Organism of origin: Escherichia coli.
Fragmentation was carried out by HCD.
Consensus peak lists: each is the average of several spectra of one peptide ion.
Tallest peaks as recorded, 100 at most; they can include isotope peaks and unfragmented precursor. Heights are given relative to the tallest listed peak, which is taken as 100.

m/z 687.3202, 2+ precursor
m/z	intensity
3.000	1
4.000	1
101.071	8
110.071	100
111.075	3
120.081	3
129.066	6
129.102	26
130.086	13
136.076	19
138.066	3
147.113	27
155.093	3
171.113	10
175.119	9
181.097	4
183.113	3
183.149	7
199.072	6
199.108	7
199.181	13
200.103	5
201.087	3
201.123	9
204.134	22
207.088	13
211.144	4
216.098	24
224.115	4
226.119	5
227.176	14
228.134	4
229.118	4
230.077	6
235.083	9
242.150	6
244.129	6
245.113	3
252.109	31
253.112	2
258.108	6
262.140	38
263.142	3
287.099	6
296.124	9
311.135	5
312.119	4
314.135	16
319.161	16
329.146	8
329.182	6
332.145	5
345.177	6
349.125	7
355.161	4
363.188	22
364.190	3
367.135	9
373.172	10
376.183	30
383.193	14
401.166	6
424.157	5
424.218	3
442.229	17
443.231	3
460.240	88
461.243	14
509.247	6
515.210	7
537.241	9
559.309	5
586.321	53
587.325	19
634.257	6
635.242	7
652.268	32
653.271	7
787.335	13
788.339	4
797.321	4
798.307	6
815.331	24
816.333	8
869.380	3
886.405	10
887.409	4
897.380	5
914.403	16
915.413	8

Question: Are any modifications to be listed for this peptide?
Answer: No modification to report.

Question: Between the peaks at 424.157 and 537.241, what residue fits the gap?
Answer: Between the peaks lies a gap of 113.084, matching leucine or isoleucine (L/I), for which the residue mass is 113.084.

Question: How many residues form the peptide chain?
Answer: Number of residues: 12.

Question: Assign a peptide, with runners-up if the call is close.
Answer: HNDGLDYVPTDK
Reliability: 99%
Also possible: none in contention

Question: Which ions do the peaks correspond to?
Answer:
ion	m/z
y1	147.113
y2	262.140
y3	363.188
y4	460.240
y5	559.309
b2	252.109
b3	367.135
b4	424.157
b5	537.241
b6	652.268
b7	815.331
b8	914.403
y1-H2O	129.102
y1-NH3	130.086
y2-H2O	244.129
y2-NH3	245.113
y3-H2O	345.177
y4-H2O	442.229
b2-NH3	235.083
b3-H2O	349.125
b6-H2O	634.257
b6-NH3	635.242
b7-H2O	797.321
b7-NH3	798.307
b8-NH3	897.380
a2	224.115
a5	509.247
a7	787.335
a8	886.405
int. GL	171.113
int. PT-H2O	181.097
int. PT	199.108
int. LD-CO	201.123
int. LD	229.118
int. ND	230.077
int. YV	263.142
int. NDG	287.099
int. PTD-H2O	296.124
int. PTD	314.135
int. DGLD	401.166
int. YVPT	461.243
immonium H	110.071
immonium Y	136.076
immonium H isotope	111.075
b2 isotope	253.112
y3 isotope	364.190
y4-H2O isotope	443.231
b6 isotope	653.271
a7 isotope	788.339
b7 isotope	816.333
a8 isotope	887.409
b8 isotope	915.413

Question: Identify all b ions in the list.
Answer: b2, b3, b4, b5, b6, b7 and b8.

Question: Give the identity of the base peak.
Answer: The peak at m/z 110.071 belongs to immonium H, i.e. the immonium ion of histidine.

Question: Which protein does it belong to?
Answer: Peptide transporter CstA (cstA, P15078), residues 74 to 85.